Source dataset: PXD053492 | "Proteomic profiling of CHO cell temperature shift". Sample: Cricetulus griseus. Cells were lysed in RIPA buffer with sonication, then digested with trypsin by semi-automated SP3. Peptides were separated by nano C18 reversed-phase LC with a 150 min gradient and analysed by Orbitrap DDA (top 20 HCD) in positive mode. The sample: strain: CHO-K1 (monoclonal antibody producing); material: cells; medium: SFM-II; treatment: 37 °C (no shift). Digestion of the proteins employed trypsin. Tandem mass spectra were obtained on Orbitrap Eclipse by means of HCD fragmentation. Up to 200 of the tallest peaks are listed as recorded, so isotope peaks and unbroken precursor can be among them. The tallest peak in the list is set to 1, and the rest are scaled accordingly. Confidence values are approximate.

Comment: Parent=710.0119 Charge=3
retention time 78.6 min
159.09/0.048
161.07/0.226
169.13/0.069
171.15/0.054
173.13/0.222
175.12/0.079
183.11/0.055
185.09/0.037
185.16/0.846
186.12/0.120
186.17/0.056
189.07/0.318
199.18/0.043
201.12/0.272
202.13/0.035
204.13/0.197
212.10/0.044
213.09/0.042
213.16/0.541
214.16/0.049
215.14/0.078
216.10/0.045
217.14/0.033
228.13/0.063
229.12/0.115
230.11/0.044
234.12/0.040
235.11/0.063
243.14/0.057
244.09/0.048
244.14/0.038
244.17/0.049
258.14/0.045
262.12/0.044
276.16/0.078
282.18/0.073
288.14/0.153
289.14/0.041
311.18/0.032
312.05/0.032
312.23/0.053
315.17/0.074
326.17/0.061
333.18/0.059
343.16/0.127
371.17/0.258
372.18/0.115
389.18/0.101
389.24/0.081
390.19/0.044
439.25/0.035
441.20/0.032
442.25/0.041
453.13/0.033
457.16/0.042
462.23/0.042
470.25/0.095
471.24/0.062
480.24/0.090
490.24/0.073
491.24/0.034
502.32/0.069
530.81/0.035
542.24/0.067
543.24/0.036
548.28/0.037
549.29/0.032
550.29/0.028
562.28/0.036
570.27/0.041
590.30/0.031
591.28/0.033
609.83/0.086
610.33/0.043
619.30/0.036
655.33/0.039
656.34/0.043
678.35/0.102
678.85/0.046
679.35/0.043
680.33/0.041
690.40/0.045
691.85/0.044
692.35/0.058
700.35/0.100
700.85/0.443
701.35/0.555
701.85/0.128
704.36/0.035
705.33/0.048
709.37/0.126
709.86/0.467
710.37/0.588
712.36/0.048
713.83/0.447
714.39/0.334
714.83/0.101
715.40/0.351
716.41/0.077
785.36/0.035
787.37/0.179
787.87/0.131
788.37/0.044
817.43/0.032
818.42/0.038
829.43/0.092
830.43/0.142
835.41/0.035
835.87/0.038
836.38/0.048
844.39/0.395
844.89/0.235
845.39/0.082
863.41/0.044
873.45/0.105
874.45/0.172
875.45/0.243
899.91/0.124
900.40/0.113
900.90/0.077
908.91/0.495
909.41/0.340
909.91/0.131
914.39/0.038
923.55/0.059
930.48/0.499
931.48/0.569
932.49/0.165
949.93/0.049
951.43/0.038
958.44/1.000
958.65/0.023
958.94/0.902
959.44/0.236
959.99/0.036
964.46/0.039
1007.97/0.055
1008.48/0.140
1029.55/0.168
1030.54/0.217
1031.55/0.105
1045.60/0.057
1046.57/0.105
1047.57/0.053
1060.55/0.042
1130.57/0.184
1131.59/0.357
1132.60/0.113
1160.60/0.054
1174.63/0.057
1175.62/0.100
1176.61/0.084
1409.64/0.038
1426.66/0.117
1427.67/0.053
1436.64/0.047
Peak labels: 958.44 y16++, 958.94 y16++ isotope, 185.16 a2, 213.16 b2, 908.91 y15++, 713.83 y12++, 844.39 y14++, 959.44 y16++ 2nd isotope, 844.89 y14++ isotope, 204.13 y2, 787.37 y13++, 787.87 y13++ isotope, 343.16 VEN internal, 899.91 y15-H2O++, 186.12 y2-H2O, 1426.66 y12, 480.24 y4, 845.39 y14++ 2nd isotope, 315.17 y3-H2O, 333.18 y3, 186.17 a2 isotope, 1007.97 y17++, 1427.67 y12 isotope, 312.23 b3, 214.16 b2 isotope, 949.93 y16-NH3++, 788.37 y13++ 2nd isotope, 462.23 y4-H2O, 835.87 y14-NH3++, 1409.64 y12-NH3, 591.28 y5-NH3, 590.30 y5-H2O
First choice: LVVENFPSYRDEAQFEGK 99%
Calculated monoisotopic mass: 2127.0273 Da
Intensity explained: 34%
Bonds covered: 9 of 17
Precursor neutral mass: 2127.014 Da
Order not shown by the fragments: P7-Q14, G17-K18
Probably co-isolated: GMVTVTDPDLIEK (2+, m/z 709.36): 189.07 b2, 276.16 y2, 288.14 b3, 389.18 b4, 389.24 y3, 502.32 y4, 829.43 y7, 930.48 y8, 1029.55 y9